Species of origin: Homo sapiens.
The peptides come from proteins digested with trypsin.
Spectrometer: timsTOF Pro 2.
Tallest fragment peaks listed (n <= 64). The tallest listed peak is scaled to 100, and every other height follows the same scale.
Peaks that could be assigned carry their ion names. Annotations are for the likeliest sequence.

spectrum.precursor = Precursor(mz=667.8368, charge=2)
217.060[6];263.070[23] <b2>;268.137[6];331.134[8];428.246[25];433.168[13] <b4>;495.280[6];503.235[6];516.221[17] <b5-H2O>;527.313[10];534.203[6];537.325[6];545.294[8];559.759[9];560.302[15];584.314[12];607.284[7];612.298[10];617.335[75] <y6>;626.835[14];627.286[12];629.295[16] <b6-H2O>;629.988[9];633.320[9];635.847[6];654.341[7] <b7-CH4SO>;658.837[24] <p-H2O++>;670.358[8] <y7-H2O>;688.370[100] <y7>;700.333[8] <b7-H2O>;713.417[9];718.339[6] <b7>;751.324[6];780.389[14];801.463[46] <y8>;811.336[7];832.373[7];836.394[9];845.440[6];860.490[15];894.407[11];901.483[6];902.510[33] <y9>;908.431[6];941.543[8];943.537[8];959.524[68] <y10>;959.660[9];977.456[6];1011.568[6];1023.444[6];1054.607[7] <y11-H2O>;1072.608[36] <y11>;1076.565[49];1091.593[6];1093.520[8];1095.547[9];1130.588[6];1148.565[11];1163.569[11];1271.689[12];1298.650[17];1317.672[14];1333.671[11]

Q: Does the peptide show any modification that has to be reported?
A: The answer is yes: deamidation on N1 and oxidation on M2.

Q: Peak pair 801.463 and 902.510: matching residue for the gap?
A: A difference of 101.047 is observed; it matches threonine (T), residue mass 101.048.

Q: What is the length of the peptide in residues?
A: Residue count: 13.

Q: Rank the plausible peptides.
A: N[Deamidated]M[Oxidation]LGTLAGANSLR
Confidence in the match: 0.99

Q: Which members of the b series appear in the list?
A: b2, b4 and b7.